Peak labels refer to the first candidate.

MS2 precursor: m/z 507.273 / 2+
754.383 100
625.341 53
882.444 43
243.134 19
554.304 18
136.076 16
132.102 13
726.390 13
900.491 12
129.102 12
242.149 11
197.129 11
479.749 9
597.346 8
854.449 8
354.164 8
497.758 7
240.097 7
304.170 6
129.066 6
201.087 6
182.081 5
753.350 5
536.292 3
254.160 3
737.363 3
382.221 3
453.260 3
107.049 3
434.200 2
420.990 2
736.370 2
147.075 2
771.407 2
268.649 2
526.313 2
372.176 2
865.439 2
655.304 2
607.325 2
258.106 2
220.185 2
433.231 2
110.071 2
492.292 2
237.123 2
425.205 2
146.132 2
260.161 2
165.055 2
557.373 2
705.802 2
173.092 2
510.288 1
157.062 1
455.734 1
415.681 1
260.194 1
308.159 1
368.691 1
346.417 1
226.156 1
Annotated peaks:
| m/z | ion |
|---|---|
| 132.102 | y1 +I |
| 260.161 | y2 +Q |
| 254.160 | b2 +RP |
| 382.221 | b3 +Q |
| 453.260 | b4 +A |
| 554.304 | b5 +T |
| 625.341 | b6 +A |
| 754.383 | b7 +E |
| 882.444 | b8 +Q |
| 242.149 | y2-H2O |
| 243.134 | y2-NH3 |
| 372.176 | y3-NH3 |
| 536.292 | b5-H2O |
| 268.649 | b5-H2O^2+ |
| 607.325 | b6-H2O |
| 304.170 | b6-H2O^2+ |
| 736.370 | b7-H2O |
| 737.363 | b7-NH3 |
| 368.691 | b7-H2O^2+ |
| 526.313 | a5 |
| 597.346 | a6 |
| 726.390 | a7 |
| 854.449 | a8 |
| 173.092 | int AT |
| 201.087 | int AE |
| 240.097 | int EQ-H2O |
| 258.106 | int EQ |
Shortlist: {"RPQATAEQI": 0.99}
Mods: none; Formula: C42H72N14O15; Calculated monoisotopic mass: 1012.5302 Da; Matched intensity: 71%; Bonds covered: 7 of 8; From protein: Ubiquitin-associated protein 2-like (UBAP2L, Q14157); Precursor neutral mass: 1012.531 Da

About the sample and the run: Taxonomy: Homo sapiens. Recorded for this sample: extract: MHC class I immunoprecipitated peptides. Digestion enzyme: none used. Acquisition instrument: orbitrap.